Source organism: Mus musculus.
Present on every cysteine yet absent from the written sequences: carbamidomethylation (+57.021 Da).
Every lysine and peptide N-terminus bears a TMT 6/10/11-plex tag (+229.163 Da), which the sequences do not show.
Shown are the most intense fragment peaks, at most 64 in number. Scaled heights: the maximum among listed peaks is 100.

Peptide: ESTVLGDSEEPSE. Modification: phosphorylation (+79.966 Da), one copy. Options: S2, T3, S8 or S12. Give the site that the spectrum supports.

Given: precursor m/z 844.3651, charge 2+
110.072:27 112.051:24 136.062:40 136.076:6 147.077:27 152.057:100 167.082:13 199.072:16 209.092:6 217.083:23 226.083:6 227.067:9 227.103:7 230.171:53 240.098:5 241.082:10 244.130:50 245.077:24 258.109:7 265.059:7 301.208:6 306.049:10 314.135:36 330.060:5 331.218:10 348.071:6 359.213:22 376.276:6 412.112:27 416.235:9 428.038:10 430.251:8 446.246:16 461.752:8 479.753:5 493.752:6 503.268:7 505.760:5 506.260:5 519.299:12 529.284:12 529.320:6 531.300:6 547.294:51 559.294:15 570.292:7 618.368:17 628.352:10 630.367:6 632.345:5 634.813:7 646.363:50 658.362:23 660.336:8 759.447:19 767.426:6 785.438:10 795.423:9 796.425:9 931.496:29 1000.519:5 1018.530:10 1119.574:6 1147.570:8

The modification is on S12: ESTVLGDSEEPS(+79.97)E. Fits S12, not S8: y3+ at 412.112, b8+ at 1018.530 and b9+ at 1147.570. ion(s): b3+ at 547.294, b4+ at 646.363 and b7+ at 931.496 | fits: S12 | does not fit: T3. For b3+ at 547.294, b4+ at 646.363 and b7+ at 931.496, S12 gives a match and placement on S2 gives none.

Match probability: 99%
Peak annotations:
217.08	y2-H3PO4+
230.17	tag ion
314.14	y3-H3PO4+
331.22	a1+
359.21	b1+
412.11	y3+
446.25	b2+
519.30	a3+
529.28	b3-H2O+
547.29	b3+
618.37	a4+
628.35	b4-H2O+
646.36	b4+
759.45	b5+
931.50	b7+
1000.52	b8-H2O+
1018.53	b8+
1119.57	a9+
1147.57	b9+